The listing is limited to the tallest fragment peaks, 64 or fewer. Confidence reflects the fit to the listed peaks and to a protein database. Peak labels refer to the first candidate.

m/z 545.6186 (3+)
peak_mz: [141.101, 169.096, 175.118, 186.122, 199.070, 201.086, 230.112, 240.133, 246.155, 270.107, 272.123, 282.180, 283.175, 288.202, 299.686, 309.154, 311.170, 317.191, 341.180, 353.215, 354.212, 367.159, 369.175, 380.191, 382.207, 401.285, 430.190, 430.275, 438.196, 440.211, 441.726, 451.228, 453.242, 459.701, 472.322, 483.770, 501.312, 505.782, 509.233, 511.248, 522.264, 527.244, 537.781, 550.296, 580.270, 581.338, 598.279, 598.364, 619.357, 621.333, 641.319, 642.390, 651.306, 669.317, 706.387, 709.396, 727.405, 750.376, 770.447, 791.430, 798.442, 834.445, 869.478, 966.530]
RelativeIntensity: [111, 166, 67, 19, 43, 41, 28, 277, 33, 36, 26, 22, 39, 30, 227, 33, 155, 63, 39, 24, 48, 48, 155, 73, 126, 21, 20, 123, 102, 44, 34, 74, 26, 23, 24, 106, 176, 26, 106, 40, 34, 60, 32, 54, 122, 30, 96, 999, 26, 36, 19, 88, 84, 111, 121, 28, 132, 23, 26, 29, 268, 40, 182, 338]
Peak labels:
175.118: y1 +R
246.155: y2 +A
317.191: y3 +A
430.275: y4 +L
501.312: y5 +A
598.364: y6 +P
299.686: y6 2+
727.405: y7 +Q[Deamidated]
798.442: y8 +A
869.478: y9 +A
966.530: y10 +P
483.770: y10 2+
527.244: b6
598.279: b7 +A
669.317: b8 +A
581.338: y6-NH3
199.070: b2-H2O
270.107: b3-H2O
367.159: b4-H2O
438.196: b5-H2O
509.233: b6-H2O
580.270: b7-H2O
651.306: b8-H2O
641.319: a8
141.101: internal-AP-CO
169.096: internal-AP
201.086: internal-AQ[Deamidated]
240.133: internal-APA
272.123: internal-AAQ[Deamidated]
282.180: internal-PAL
311.170: internal-APAA
353.215: internal-PALA
369.175: internal-PAAQ[Deamidated]
382.207: internal-PAAAA
ID: ESAPAAAAPAAQ[Deamidated]PALAAR
Chance of being right: 99%
Calculated monoisotopic mass: 1633.8424 Da | Mass error: -5.1 ppm | Backbone bonds with an ion: 12 of 17 | Precursor neutral mass: 1633.834 Da | Residues whose order the peaks leave open: E1-A6

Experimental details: The proteins had been digested by trypsin. Note that the data were acquired on Orbitrap Fusion Lumos with HCD fragmentation.